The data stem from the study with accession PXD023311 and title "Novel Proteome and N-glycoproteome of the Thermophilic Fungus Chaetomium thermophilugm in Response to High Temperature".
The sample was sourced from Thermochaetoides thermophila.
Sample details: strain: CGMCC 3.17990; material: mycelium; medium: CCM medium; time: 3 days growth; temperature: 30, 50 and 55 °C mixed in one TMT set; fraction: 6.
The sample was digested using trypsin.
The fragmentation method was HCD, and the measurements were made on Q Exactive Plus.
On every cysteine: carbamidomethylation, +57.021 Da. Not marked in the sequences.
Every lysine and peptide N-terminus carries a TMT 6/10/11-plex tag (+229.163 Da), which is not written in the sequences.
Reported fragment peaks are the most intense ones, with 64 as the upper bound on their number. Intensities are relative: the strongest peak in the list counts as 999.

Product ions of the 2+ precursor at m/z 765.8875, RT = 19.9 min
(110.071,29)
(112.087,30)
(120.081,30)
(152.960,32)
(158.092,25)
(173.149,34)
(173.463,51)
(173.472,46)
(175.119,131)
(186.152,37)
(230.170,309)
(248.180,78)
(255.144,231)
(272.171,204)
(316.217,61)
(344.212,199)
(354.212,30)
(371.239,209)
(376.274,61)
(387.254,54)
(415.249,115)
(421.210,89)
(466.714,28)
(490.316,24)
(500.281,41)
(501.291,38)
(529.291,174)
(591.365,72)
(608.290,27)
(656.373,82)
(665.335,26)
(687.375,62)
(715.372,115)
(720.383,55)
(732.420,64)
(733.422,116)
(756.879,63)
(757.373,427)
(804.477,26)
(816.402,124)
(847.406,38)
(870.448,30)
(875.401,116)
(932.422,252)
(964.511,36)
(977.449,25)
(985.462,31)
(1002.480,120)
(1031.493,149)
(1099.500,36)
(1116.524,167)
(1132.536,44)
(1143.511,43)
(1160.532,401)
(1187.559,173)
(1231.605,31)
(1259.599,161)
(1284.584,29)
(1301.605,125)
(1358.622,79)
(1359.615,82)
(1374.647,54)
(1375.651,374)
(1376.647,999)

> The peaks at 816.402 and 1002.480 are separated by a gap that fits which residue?
Delta = 186.078; match: tryptophan (W) (residue mass 186.079).

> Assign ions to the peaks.
y1 +R	175.12
y2 +P	272.17
y3 +V	371.24
y4 +E	500.28
y6 +GV	656.37
y7 +C	816.40
y8 +W	1002.48
y9 +N	1116.52
y10 +A	1187.56
b1 +N	344.21
b2 +A	415.25
b3 +N	529.29
b4 +W	715.37
b5 +C	875.40
b6 +G	932.42
b7 +V	1031.49
b8 +E	1160.53
b9 +V	1259.60
y1-NH3	158.09
y2-NH3	255.14
y3-NH3	354.21
y8-NH3	985.46
y9-NH3	1099.50
b8-NH3	1143.51
a1	316.22
a2	387.25
a4	687.38
a5	847.41
a8	1132.54
a9	1231.61
precursor-H2O(2+)	756.88
precursor-NH3(2+)	757.37
imm R-NH3	112.09
whole tag	230.17

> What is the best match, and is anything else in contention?
NANWCGVEVPR
Reliability: 0.99
Runners-up: none

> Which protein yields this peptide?
lytic cellulose monooxygenase (C4-dehydrogenating) (CTHT_0031380, G0S4L0, Chaetomium thermophilum), residues 280 to 290.

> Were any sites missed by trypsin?
No, none.

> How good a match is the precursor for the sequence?
Theory gives m/z 765.8879; the error is then -0.5 ppm.